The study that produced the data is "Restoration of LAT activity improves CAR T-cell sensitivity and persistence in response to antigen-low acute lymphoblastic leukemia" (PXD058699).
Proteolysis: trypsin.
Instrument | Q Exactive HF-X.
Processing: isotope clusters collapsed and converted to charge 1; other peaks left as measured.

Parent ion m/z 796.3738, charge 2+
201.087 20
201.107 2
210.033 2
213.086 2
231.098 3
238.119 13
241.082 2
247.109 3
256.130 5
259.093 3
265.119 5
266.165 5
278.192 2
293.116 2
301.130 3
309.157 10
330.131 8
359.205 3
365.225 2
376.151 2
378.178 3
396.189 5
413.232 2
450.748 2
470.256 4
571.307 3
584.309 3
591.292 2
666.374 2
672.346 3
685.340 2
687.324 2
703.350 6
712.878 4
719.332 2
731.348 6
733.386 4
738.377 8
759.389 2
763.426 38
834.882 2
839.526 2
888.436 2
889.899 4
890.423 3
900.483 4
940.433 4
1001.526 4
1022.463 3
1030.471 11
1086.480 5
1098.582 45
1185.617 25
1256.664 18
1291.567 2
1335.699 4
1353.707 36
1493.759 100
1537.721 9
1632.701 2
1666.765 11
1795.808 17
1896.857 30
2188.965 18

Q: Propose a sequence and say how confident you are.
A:
  S(ph)APASPTHPGLMSPR(+6) (99%)

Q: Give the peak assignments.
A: 238.119 = b3-H3PO4; 256.130 = int PAS; 278.192 = y2; 309.157 = b4-H3PO4; 365.225 = y3; 396.189 = b5-H3PO4; 450.748 = y8 2+; 584.309 = y11-H2O 2+; 591.292 = int PASPTH; 666.374 = y6; 712.878 = y14 2+; 731.348 = b8-H3PO4; 763.426 = y7; 900.483 = y8; 1001.526 = y9; 1098.582 = y10; 1185.617 = y11; 1256.664 = y12; 1335.699 = y13-H2O; 1353.707 = y13